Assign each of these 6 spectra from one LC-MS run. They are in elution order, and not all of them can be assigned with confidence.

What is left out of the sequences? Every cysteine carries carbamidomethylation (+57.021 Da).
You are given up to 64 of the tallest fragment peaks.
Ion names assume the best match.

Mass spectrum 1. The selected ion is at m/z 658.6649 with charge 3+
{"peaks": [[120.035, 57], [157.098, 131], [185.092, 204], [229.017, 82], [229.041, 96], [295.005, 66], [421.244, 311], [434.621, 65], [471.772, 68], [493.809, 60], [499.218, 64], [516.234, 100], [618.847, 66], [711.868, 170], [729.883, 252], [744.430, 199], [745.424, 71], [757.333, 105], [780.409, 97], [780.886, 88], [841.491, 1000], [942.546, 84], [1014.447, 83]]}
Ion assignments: 744.430 = y(7); 841.491 = y(8) +P; 421.244 = y(8)^2; 942.546 = y(9) +T; 471.772 = y(9)^2; 729.883 = y(15)^2; 780.409 = y(16)^2 +T; 185.092 = b(2) +SP; 516.234 = b(5) +TET; 757.333 = b(8) +PSG; 1014.447 = b(11)-18; 157.098 = a(2)
Candidate: SPTETPSGSSTTPSSGRPLK
Confidence: 90%
Chemical formula: C81H136N24O33 | Precursor error: +1.4 ppm | Specificity: one end was not made by the enzyme | Order not fixed by the main ion series: S1-P2, T3-E4, P6-G8, S9-T11, S14-K20

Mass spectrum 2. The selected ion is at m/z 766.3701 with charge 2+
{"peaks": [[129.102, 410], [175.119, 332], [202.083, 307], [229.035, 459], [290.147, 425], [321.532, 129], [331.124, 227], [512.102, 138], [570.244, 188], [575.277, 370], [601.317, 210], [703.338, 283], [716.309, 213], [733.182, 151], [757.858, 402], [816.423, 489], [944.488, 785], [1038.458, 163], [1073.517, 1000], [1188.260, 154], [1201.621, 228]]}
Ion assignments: 175.119 = y(1) +R; 290.147 = y(2) +D; 575.277 = y(5) +GLN[+0.9840]; 703.338 = y(6) +Q; 816.423 = y(7) +L; 944.488 = y(8) +Q; 1073.517 = y(9) +E; 1201.621 = y(10) +K; 601.317 = y(10)^2; 202.083 = b(2) +SN; 331.124 = b(3) +E; 716.309 = b(6) +KEQ; 570.244 = b(5)-18; 757.858 = precursor-17^2
Candidate: SNEKEQLQGLN[+0.9840]DR
Confidence: 99%
Chemical formula: C61H102N20O26 | Precursor error: -1.2 ppm | Order not fixed by the main ion series: S1-N2, G9-N11

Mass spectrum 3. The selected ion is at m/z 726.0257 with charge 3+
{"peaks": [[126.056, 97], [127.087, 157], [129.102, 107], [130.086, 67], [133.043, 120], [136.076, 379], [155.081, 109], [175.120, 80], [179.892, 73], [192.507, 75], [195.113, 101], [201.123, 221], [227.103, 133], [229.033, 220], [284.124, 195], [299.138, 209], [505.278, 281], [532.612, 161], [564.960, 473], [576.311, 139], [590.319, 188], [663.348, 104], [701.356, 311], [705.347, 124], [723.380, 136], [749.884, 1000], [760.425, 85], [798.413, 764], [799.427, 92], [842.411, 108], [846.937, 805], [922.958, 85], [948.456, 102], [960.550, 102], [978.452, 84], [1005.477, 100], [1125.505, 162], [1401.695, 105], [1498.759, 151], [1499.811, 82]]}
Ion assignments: 175.120 = y(1) +R; 590.319 = y(6); 705.347 = y(7) +N[+0.9840]; 842.411 = y(8) +H; 1005.477 = y(9) +Y; 1401.695 = y(13); 701.356 = y(13)^2; 1498.759 = y(14) +P; 749.884 = y(14)^2; 798.413 = y(15)^2 +P; 846.937 = y(16)^2 +P; 127.087 = internal-GP-28; 155.081 = internal-GP; 195.113 = internal-PP; 201.123 = internal-LS; 227.103 = internal-PE; 284.124 = internal-GPE; 136.076 = imm. Y
Candidate: EAGPEPPPPLSVYHN[+0.9840]GTGTVR
Confidence: 90%
Chemical formula: C96H146N26O32 | Precursor error: -2.0 ppm | Order not fixed by the main ion series: E1-E5, P9-V12, G16-V20

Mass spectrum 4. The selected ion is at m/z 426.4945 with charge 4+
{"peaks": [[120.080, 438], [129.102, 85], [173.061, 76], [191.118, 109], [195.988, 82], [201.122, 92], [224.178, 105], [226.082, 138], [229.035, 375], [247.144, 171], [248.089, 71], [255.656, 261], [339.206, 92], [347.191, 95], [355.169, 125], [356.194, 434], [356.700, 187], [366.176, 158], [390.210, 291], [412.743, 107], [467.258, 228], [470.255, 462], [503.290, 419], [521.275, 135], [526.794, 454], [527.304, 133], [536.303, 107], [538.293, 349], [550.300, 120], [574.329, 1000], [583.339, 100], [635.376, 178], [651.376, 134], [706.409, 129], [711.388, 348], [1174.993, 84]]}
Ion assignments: 390.210 = y(4); 503.290 = y(5) +L; 574.329 = y(6) +A; 711.388 = y(7) +H; 356.194 = y(7)^2; 412.743 = y(8)^2 +L; 470.255 = y(9)^2 +D; 526.794 = y(10)^2 +L; 583.339 = y(11)^2 +L; 339.206 = b(3) +KLN[-17.0265]; 467.258 = b(4) +Q; 538.293 = b(5) +A; 651.376 = b(6) +L; 347.191 = y(7)-18^2; 224.178 = b(2)-18; 521.275 = b(5)-17; 226.082 = internal-N[-17.0265]Q; 366.176 = internal-DLH
Candidate: KLN[-17.0265]QALLDLHALGSAR
Confidence: 55%
Also possible: KLNQ[-17.0265]ALLDLHALGSAR, probability 15%

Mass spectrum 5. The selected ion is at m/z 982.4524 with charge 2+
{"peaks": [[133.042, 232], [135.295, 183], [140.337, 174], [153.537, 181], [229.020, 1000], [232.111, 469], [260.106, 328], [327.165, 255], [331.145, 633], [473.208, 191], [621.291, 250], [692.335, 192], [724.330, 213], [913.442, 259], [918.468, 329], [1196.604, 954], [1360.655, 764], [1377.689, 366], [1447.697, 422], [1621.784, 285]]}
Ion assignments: 621.291 = y(6); 692.335 = y(7) +A; 1360.655 = y(13); 1447.697 = y(14) +S; 260.106 = b(2) +CV; 331.145 = b(3) +A; 133.042 = a(1); 232.111 = a(2)
Candidate: CVAWSPCGQLLATGSNDK
Confidence: 90%
Chemical formula: C82H130N24O28S2 | Precursor error: -1.3 ppm | Specificity: one end was not made by the enzyme | Order not fixed by the main ion series: C1-V2, P6-L11, T13-K18

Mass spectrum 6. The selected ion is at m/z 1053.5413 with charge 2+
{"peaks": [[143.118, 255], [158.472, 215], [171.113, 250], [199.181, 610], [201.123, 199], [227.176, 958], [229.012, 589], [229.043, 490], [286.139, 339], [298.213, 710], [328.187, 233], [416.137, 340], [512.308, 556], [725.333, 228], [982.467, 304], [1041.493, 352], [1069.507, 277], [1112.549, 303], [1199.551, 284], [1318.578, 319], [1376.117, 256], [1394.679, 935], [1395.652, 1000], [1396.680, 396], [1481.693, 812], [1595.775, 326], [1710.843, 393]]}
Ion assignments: 725.333 = y(6); 982.467 = y(9) +TGV; 1069.507 = y(10) +S; 1394.679 = y(13) +PVE; 1481.693 = y(14) +S; 227.176 = b(2) +LI; 298.213 = b(3) +A; 512.308 = b(5) +VD; 199.181 = a(2); 143.118 = internal-AV-28; 171.113 = internal-AV; 201.123 = internal-IS; 286.139 = internal-AVD; 328.187 = internal-VDI
Candidate: LIAVDISPVESTGVSHFATY
Confidence: 90%
Chemical formula: C96H148N22O31 | Precursor error: -0.0 ppm | Specificity: one end was not made by the enzyme | Order not fixed by the main ion series: V4-D5, P8-E10, T12-V14, S15-Y20

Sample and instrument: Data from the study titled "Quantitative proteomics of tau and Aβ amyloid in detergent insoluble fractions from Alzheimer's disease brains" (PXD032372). In terms of species, the sample is from Homo sapiens. The sample: material: frontal cortex; clinical group: Alzheimer's disease. The protease here was trypsin. Peptides were fragmented with HCD and the spectra were recorded on Orbitrap Eclipse.